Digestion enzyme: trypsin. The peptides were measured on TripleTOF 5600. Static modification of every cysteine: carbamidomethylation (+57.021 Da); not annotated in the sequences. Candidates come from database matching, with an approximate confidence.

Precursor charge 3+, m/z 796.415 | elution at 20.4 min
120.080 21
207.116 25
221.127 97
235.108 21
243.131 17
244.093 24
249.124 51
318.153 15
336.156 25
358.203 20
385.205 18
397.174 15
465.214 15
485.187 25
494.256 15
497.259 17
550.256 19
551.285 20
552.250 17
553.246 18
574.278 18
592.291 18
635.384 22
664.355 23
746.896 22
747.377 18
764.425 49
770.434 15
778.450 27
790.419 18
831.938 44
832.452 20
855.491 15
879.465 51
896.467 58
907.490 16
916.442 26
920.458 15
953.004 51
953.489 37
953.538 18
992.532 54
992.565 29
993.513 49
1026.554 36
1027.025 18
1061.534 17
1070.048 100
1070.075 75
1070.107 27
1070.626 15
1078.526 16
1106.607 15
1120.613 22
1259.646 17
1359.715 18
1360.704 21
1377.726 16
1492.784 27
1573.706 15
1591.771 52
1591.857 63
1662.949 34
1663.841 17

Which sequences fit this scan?
TFSFLEGLDQEKIDEYLAIR
Probability correct: 0.99

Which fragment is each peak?
y5 (635.384) | y6 (764.425) | y7 (879.465) | y8 (992.532) | y11 (1377.726) | y12 (1492.784) | y12++ (746.896) | y14++ (831.938) | y15++ (896.467) | y16++ (953.004) | y17++ (1026.554) | y18++ (1070.048) | b2 (249.124) | b3 (336.156) | y11-H2O (1359.715) | y11-NH3 (1360.704) | y18-NH3++ (1061.534) | b4-H2O (465.214) | a2 (221.127) | parent-H2O+++ (790.419) | internal FS (235.108) | internal DQ (244.093) | immonium F (120.080)

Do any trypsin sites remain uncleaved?
Yes, 1: after K12.